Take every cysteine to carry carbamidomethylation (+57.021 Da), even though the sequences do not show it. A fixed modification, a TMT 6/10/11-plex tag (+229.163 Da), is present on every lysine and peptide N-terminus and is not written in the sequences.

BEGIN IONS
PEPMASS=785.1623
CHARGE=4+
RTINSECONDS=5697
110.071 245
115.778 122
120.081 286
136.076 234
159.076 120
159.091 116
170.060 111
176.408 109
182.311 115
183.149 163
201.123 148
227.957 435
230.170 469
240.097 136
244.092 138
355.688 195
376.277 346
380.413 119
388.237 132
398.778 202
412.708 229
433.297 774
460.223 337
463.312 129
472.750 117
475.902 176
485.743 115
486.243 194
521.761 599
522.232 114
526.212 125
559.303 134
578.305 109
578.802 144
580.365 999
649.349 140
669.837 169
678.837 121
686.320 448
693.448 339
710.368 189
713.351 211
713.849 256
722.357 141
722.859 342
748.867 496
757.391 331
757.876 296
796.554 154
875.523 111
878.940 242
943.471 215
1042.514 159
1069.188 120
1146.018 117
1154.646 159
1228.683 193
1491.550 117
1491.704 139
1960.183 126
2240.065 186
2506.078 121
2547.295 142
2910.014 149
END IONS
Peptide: DDLHNFAISNSAIEQVMTTQLFGK
Match probability: 0.99
Formula: C133[13C]8H223N33[15N]2O43S
Theoretical neutral mass: 3136.6269 Da
Precursor mass error: -2.2 ppm
Intensity explained: 56%
Cleavages seen: 15 of 23
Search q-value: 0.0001
Protein: Chorion peroxidase (Pxt, Q9VEG6)
Position in protein: 174-197
Protein's organism: Drosophila melanogaster
Measured neutral mass: 3136.620 Da
Matched peaks:
376.28: y1
433.30: y2
580.37: y3
693.45: y4
1154.65: y8
460.22: b2
710.37: b4
355.69: b4 2+
412.71: b5 2+
486.24: b6 2+
1042.51: b7
521.76: b7 2+
578.31: b8 2+
678.84: b10 2+
722.36: b11 2+
757.88: b12 2+
878.94: b14 2+
669.84: b10-H2O 2+
713.35: b11-H2O 2+
713.85: b11-NH3 2+
748.87: b12-H2O 2+
159.08: int SA
201.12: int IS
110.07: H immonium
120.08: F immonium
230.17: whole tag
578.80: b8 2+ M+1

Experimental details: Sample species: Drosophila melanogaster. Proteins were subjected to digestion with trypsin. The measurements used Orbitrap Fusion as the mass spectrometer and HCD for fragmentation.